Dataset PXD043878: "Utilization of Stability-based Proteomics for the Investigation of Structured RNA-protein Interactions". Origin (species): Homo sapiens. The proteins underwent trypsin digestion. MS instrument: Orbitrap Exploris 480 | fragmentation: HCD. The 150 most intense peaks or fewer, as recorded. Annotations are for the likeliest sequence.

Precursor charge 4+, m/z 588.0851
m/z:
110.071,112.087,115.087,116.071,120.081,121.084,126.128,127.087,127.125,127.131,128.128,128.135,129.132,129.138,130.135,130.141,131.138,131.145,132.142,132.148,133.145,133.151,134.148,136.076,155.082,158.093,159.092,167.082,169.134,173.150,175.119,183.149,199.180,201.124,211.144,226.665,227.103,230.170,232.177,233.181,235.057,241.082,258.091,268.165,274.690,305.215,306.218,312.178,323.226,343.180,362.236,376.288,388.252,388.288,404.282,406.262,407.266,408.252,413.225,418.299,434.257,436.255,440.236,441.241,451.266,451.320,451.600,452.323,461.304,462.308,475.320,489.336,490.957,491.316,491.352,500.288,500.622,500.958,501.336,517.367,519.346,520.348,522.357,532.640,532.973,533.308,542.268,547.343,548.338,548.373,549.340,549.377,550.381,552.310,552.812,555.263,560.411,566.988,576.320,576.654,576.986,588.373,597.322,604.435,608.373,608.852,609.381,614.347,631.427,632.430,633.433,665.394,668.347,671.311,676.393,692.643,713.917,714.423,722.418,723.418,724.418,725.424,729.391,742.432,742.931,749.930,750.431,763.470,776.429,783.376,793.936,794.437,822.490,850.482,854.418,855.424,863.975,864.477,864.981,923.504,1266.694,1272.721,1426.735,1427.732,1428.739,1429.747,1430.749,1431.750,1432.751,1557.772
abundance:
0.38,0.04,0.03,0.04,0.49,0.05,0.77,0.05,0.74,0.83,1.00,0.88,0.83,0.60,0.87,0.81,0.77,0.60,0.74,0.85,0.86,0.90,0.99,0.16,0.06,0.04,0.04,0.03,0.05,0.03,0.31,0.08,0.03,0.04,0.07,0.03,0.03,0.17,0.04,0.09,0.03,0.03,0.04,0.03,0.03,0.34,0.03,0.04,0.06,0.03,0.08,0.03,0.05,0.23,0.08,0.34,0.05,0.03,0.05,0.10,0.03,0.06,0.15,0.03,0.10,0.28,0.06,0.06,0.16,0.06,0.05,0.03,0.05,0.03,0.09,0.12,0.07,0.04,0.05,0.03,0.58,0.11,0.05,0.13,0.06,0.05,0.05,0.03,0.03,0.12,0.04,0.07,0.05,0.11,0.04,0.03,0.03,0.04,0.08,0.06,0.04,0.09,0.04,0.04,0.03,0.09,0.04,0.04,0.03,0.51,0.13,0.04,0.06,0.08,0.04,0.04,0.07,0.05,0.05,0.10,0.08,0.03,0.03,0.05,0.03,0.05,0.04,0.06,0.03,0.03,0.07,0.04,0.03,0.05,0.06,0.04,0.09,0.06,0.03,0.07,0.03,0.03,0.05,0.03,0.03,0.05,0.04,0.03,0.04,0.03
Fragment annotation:
110.071 H immonium
112.087 R-17 immonium
126.128 tag reporter
127.125 tag reporter
127.131 tag reporter
128.128 tag reporter
128.135 tag reporter
129.132 tag reporter
129.138 tag reporter
130.135 tag reporter
130.141 tag reporter
131.138 tag reporter
131.145 tag reporter
132.142 tag reporter
132.148 tag reporter
133.145 tag reporter
133.151 tag reporter
134.148 tag reporter
158.093 y1-17
175.119 y1
258.091 int. CGP
268.165 int. GPL
305.215 intact tag
306.218 intact tag+i
312.178 y2
406.262 b1
407.266 b1+i
413.225 y3
491.352 a2
501.336 b2-18
519.346 b2
520.348 b2+i
542.268 y4
552.310 y6^2
552.812 y6^2+i
604.435 a3
608.852 y7^2
632.430 b3
633.433 b3+i
665.394 y8^2
671.311 y5
713.917 y9^2
714.423 y9^2+i
742.432 y10^2
742.931 y10^2+i
763.470 b4
793.936 y11^2
794.437 y11^2+i
923.504 b6
Ranked matches:
* [+304.2071]-TILMCGPLIK[+304.2071]EETHR - very strong
Modifications: a TMTpro tag on the N-terminus and a TMTpro tag on K10
Calculated monoisotopic mass: 2348.3205 Da
Intensity explained: 73%
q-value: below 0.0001
Neutral mass: 2348.311 Da
Order not fixed by the main ion series: none